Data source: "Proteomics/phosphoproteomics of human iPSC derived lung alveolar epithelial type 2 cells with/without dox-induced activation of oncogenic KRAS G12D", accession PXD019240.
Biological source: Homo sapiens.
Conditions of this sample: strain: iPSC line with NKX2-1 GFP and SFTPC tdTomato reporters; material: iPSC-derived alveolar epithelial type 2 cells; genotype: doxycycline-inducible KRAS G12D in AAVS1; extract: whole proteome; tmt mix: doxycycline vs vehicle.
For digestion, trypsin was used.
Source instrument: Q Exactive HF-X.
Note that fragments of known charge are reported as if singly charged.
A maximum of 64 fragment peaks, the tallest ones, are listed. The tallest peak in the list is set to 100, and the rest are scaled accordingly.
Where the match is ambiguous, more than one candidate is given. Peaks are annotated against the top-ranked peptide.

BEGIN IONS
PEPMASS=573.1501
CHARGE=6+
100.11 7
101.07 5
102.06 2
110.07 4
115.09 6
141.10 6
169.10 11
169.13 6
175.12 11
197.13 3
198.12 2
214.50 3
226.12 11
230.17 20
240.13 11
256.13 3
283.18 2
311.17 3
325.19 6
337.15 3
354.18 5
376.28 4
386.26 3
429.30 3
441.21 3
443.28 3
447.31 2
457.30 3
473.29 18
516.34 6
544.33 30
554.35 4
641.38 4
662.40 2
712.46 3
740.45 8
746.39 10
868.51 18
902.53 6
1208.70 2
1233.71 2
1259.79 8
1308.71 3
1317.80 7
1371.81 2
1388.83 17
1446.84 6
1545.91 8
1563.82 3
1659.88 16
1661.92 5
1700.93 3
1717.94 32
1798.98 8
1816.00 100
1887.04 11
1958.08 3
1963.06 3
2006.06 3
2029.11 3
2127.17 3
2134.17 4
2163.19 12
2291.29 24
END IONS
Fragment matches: 175.12 -> y1; 902.53 -> y6; 1259.79 -> y7; 1388.83 -> y8; 1661.92 -> y11; 1816.00 -> y13; 1887.04 -> y14; 1958.08 -> y15; 2029.11 -> y16; 473.29 -> b2; 544.33 -> b3; 641.38 -> b4; 740.45 -> b5; 868.51 -> b6; 1308.71 -> b10; 1371.81 -> y8-NH3; 1700.93 -> y12-H2O; 1798.98 -> y13-NH3; 516.34 -> a3; 712.46 -> a5; 141.10 -> int(AP-CO); 169.10 -> int(AP); 169.13 -> int(PV-CO); 197.13 -> int(PV); 198.12 -> int(QP-CO); 226.12 -> int(QP); 240.13 -> int(PAA); 311.17 -> int(PAAA); 325.19 -> int(PVQ); 354.18 -> int(QPQ); 429.30 -> int(K(+229.16)A); 441.21 -> int(PQQS); 101.07 -> immonium Q; 102.06 -> immonium E; 230.17 -> cleaved tag
Assignment: DK(+229.16)APVQPQQSPAAAPGGTDEK(+229.16)PSGK(+229.16)ER (99%)
Chemical formula: C139[13C]12H248N39[15N]3O48 | Bond coverage: 15 of 26 | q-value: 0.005 | Protein's organism: Homo sapiens | Precursor neutral mass: 3432.857 Da